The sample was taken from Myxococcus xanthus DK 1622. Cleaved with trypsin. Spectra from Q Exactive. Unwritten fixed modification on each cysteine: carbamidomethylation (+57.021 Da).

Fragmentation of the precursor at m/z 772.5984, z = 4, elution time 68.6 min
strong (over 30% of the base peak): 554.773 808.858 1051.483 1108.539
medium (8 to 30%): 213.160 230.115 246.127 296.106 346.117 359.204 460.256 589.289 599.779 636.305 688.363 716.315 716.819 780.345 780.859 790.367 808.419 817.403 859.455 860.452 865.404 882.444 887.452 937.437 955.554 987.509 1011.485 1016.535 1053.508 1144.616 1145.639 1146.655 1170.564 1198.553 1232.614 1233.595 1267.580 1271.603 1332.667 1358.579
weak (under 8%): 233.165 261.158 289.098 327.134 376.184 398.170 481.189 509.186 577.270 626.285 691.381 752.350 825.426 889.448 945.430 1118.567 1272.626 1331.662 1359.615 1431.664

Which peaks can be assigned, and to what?
y3 +PSR = 359.20 | y4 +T = 460.26 | y5 +E = 589.29 | y6 +V = 688.36 | y7 +H = 825.43 | y8 +G = 882.44 | y9 +E = 1011.49 | y10 +P = 1108.54 | y10(2+) = 554.77 | y11 +Y = 1271.60 | y11(2+) = 636.31 | y12(2+) +C = 716.32 | y14(2+) +GA = 780.35 | y15(2+) +G = 808.86 | y16(2+) +L = 865.40 | y16(3+) = 577.27 | b2 +FI = 261.16 | b6 = 790.37 | b7 +F = 937.44 | b8 +N = 1051.48 | b9 +F = 1198.55 | b9(2+) = 599.78 | b10 +C = 1358.58 | a2 = 233.17 | a9 = 1170.56 | GAC internal = 289.10 | GGAC internal = 346.12 | y12(2+) M+1 = 716.82

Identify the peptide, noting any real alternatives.
FIREEDFNFCLGGACYPEGHVETPSR [confident]

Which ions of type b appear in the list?
b2, b6, b7, b8, b9 and b10.

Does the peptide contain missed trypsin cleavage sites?
1: after R3.

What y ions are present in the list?
y3, y4, y5, y6, y7, y8, y9, y10, y11, y12, y14, y15 and y16.